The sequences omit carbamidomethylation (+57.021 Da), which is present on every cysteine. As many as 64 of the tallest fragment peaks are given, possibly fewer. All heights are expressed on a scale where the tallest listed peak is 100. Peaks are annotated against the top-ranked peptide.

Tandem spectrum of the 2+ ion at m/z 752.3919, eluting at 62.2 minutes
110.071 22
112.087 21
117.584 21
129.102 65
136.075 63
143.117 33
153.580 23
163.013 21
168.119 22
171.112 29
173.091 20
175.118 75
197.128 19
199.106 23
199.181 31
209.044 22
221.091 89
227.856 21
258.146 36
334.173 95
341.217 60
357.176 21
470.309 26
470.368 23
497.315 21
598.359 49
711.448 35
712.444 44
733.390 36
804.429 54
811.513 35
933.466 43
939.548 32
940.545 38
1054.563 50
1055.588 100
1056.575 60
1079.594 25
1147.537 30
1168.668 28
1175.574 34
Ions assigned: 175.118 [y1]; 733.390 [y7]; 804.429 [y8]; 933.466 [y9]; 1175.574 [y11]; 258.146 [b3]; 112.087 [immonium R-NH3]
Candidate sequences:
* TGVAEIEAGSFVAPR 90%
Monoisotopic mass: 1502.7729 Da
Mass error: -2.4 ppm
Intensity explained: 19%
Precursor neutral mass: 1502.769 Da
Likely co-fragmented peptide: YGLIDEVITRPPK (2+, m/z 750.92): 221.091 [b2]; 334.173 [b3]; 341.217 [y3]; 497.315 [y4]; 598.359 [y5]; 711.448 [y6]; 939.548 [y8]

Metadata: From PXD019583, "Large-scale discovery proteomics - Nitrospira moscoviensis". The sample material stems from Nitrospira moscoviensis. Sample conditions: run type: fraction series; strain: M-1; genome: NZ_CP011801.1; material: cells; medium: NOB mineral salts medium with nitrite; setting: membrane bioreactor, steady state; extract: soluble protein fraction, high pH reversed-phase fractionated; fraction: high pH fraction 4. Digestion was done with trypsin. MS used: Q Exactive.